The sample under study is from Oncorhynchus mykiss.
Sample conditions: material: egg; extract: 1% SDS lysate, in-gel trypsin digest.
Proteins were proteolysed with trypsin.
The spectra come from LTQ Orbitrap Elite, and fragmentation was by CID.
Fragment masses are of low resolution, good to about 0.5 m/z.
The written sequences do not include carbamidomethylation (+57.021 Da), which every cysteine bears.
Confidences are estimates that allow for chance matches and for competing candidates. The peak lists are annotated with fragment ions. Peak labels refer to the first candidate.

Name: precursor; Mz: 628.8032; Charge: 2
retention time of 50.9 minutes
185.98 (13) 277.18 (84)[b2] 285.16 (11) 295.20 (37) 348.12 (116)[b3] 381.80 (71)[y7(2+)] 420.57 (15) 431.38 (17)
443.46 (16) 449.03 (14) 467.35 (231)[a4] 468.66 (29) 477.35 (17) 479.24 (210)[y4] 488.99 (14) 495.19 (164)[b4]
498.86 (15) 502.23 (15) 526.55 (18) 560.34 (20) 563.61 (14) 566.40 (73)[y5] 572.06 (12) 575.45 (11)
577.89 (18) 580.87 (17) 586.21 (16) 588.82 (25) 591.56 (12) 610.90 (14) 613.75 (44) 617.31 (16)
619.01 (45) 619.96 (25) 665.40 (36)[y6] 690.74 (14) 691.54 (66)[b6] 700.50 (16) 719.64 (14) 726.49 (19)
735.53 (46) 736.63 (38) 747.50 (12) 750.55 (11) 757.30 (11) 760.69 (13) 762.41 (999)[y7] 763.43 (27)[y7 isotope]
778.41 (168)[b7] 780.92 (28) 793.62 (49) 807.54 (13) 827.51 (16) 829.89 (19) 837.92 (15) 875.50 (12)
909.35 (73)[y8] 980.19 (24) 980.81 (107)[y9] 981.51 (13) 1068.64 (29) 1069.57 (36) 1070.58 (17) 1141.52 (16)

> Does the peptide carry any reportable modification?
No.

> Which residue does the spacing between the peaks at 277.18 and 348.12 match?
The match is alanine (A): gap 70.94, residue mass 71.04.

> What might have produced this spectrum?
1. FEAFPVSPPEH (prob. 99%)

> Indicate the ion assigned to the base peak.
The signal at m/z 762.41 corresponds to y7, namely the last 7 residues (PVSPPEH), charge 1+.

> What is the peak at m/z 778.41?
Ion b7 is the peak at m/z 778.41: the first 7 residues (FEAFPVS), charge 1+.